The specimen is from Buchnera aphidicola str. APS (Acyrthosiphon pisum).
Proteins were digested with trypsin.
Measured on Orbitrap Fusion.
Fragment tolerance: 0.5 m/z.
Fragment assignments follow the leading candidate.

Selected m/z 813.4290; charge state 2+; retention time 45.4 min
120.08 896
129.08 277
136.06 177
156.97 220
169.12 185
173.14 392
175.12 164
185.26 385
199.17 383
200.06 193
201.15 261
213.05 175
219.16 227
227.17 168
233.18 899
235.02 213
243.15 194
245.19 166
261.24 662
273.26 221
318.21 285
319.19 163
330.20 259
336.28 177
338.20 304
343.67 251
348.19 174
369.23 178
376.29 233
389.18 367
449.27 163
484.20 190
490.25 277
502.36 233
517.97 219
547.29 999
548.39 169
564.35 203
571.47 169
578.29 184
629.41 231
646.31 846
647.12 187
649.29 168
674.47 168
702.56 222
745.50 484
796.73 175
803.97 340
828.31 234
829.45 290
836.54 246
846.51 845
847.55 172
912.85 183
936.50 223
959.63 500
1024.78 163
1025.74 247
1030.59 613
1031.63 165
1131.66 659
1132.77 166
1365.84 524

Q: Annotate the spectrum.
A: y3 +DGK 319.19; y4 +G 376.29; y5 +N 490.25; y6 +G 547.29; y7 +V 646.31; y8 +V 745.50; y9 +T 846.51; y10 +L 959.63; y11 +A 1030.59; y12 +T 1131.66; y14 +SF 1365.84; b2 +IF 261.24; b3 +S 348.19; y1-H2O 129.08; y7-NH3 629.41; y9-NH3 829.45; b2-H2O 243.15; b3-H2O 330.20; b5-H2O 578.29; a2 233.18; precursor-H2O²⁺ 803.97; F immonium 120.08; y6+i 548.39; y7+i 647.12; y9+i 847.55; y11+i 1031.63; y12+i 1132.77

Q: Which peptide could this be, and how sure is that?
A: IFSFTALTVVGNGDGK (prob. 99%)

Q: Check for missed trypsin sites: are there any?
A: It has none.

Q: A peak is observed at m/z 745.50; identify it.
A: m/z 745.50 is labelled y8, which refers to the last 8 residues (VVGNGDGK), charge 1+.

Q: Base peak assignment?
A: At m/z 547.29: y6, corresponding to the last 6 residues (GNGDGK), charge 1+.

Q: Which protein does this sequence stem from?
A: Small ribosomal subunit protein uS5 (rpsE, P57574), residues 31 to 46.